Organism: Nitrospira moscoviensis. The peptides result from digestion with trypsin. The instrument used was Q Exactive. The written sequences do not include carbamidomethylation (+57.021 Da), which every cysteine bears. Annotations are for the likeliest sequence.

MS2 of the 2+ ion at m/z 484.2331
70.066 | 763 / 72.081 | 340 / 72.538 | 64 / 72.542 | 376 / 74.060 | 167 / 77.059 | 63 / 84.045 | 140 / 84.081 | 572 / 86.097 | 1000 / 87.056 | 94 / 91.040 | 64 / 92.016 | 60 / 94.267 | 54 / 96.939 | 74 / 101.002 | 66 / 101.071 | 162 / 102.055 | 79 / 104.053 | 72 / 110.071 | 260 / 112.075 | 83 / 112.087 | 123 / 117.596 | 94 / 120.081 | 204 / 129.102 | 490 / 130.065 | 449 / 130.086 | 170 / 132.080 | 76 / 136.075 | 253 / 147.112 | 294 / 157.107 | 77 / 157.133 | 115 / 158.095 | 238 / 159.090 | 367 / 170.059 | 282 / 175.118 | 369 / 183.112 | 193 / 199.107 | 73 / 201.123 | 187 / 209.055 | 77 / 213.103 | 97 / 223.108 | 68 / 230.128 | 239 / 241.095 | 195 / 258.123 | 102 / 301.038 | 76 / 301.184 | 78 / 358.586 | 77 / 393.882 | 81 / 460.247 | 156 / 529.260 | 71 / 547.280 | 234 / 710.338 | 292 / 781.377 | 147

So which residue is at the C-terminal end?
It is arginine (R).

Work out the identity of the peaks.
| m/z | ion |
|---|---|
| 70.066 | immonium P |
| 74.060 | immonium T |
| 112.087 | immonium R-17 |
| 136.075 | immonium Y |
| 157.107 | y1-18 |
| 158.095 | y1-17 |
| 159.090 | immonium W |
| 175.118 | y1 |
| 230.128 | a2 |
| 258.123 | b2 |
| 460.247 | y4 |
| 529.260 | y5-18 |
| 547.280 | y5 |
| 710.338 | y6 |
| 781.377 | y7 |

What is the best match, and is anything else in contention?
WAYSPTSR
Reliability: secure, 99%

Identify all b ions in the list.
b2.

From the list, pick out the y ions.
y1, y4, y5, y6 and y7.